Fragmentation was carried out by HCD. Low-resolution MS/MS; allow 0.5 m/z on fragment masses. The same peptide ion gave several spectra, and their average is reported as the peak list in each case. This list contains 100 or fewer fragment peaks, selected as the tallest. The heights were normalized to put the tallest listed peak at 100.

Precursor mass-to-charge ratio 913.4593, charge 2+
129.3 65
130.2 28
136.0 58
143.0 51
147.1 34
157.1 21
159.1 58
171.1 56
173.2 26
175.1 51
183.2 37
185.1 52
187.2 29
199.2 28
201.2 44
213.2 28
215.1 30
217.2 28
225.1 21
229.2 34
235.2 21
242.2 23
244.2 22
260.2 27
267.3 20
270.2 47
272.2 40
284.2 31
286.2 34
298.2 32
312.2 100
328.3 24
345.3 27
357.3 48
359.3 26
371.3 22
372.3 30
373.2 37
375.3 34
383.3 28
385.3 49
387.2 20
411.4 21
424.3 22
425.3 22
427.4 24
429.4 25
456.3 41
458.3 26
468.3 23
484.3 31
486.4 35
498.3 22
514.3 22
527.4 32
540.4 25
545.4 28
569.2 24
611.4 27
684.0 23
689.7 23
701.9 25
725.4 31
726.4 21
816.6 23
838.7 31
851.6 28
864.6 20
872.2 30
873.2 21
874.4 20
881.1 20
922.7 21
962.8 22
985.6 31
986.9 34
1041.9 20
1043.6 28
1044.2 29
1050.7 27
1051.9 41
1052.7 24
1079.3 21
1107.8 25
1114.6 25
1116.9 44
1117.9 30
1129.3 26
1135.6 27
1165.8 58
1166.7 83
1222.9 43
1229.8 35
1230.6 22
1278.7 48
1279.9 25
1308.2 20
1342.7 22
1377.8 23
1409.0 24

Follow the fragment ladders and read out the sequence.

Precursor neutral mass is 1824.904 Da (m/z 913.4593, charge state 2+).

y series, read from the C-terminus, beginning at water plus a proton (19.018):
y1 175.1: +156.1 = R
y2 312.2: +137.1 = H
y3 427.4: +115.2 = D
y4 540.4: +113.0 = L/I
y5 611.4: +71.0 = A
y6 725.4: +114.0 = N
y7 838.7: +113.3 = L/I
y8 985.6: +146.9 = a mass that would fit F, or M(+15.99)
y9 1114.6: +129.0 = E
y10 1229.8: +115.2 = D
y11 1342.7: +112.9 = L/I
MH+ exceeds the last y ion by 483.2, corresponding to residues not identified by this step

Stepping through the b ions from the N-terminus, beginning from a proton (1.007):
b2 171.1: +170.1 = a gap that may be A + V, or G + L/I (this step gives no order)
b3 270.2: +99.1 = V
b4 385.3: +115.1 = D
b5 484.3: +99.0 = V

The steps fix [gap 170.1]VDVLDE[gap 146.9]LNALDHR, where a mass stands for residues that they leave open. L is written for L/I.

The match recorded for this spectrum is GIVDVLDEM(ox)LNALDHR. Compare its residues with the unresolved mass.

170.1 Da is GI, whose residues add up to 170.106.
146.9 Da is M(ox), whose residues add up to 147.035.
Total: 1824.904 Da calculated, 1824.904 Da from the precursor.

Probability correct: 99%
Assignments: 312.2 = y2, 171.1 = b2, 175.1 = y1, 143.0 = a2, 385.3 = b4, 357.3 = a4, 270.2 = b3, 456.3 = a5, 1229.8 = y10, 985.6 = y8, 484.3 = b5, 725.4 = y6, 838.7 = y7, 611.4 = y5, 1114.6 = y9, 540.4 = y4, 427.4 = y3, 242.2 = a3, 1342.7 = y11, 1230.6 = y10 isotope, 157.1 = y1-H2O